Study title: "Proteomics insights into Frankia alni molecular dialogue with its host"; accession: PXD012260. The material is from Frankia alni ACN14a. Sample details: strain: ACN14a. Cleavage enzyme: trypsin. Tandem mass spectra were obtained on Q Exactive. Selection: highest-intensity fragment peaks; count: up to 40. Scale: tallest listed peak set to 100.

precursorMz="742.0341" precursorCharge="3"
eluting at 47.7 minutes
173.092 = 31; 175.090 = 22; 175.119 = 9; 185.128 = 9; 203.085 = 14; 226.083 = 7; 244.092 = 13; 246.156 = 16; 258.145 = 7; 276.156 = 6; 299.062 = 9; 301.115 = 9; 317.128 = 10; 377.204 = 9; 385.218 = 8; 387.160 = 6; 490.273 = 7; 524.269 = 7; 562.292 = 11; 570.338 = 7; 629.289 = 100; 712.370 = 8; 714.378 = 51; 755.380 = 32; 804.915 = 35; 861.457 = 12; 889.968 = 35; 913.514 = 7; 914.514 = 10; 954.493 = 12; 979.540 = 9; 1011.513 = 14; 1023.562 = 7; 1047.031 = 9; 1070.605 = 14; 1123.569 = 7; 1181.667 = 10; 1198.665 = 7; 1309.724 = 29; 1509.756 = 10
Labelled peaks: y2 = 276.16; y3 = 377.20; y4 = 524.27; y9 = 1123.57; y9^2 = 562.29; y13 = 1509.76; y13^2 = 755.38; y14^2 = 804.92; y15^2 = 861.46; y16^2 = 889.97; y17^2 = 954.49; y18^2 = 1011.51; y19^2 = 1047.03; b2 = 203.09; b3 = 317.13; y2-18 = 258.15; a2 = 175.09; NEG internal = 301.12; DDR internal = 387.16
Peptide call: MANEGLVSLADDRTVQFTEK
Confidence: 0.99
Modified residues: none
Formula: C94H154N26O34S
Theoretical neutral mass: 2223.0841 Da
Precursor mass error: -1.7 ppm
Cleavages seen: 11 of 19
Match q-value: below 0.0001
Protein: Iron-dependent repressor (dtxR, Q0RS91)